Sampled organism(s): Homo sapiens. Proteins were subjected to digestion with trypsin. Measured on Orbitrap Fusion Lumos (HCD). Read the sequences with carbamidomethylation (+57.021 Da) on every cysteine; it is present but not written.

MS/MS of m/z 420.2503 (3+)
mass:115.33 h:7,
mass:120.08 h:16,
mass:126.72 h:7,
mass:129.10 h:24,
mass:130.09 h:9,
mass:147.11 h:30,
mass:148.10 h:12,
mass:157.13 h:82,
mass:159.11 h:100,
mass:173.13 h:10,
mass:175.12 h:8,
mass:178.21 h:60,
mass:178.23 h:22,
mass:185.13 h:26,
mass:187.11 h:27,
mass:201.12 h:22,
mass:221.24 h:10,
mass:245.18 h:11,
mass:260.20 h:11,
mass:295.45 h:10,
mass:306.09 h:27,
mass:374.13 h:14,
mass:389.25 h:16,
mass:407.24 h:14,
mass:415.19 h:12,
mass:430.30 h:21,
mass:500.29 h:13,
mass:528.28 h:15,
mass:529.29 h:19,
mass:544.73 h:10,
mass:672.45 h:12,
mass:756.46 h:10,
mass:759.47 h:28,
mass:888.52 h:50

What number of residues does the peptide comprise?
11 residues.

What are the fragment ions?
- 147.11: y1
- 260.20: y2
- 430.30: y4
- 672.45: y5
- 759.47: y6
- 888.52: y7
- 185.13: b2
- 500.29: b9^2+
- 129.10: y1-H2O
- 130.09: y1-NH3
- 157.13: a2

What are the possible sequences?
{"ALSVESK[+114.0429]AVIK": "confident"}

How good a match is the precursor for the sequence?
Taking 420.2504 as the calculated m/z, the error equals -0.1 ppm.

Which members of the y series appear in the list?
y1, y2, y4, y5, y6 and y7.

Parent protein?
Integrator complex subunit 7 (INTS7, Q9NVH2), residues 504 to 514.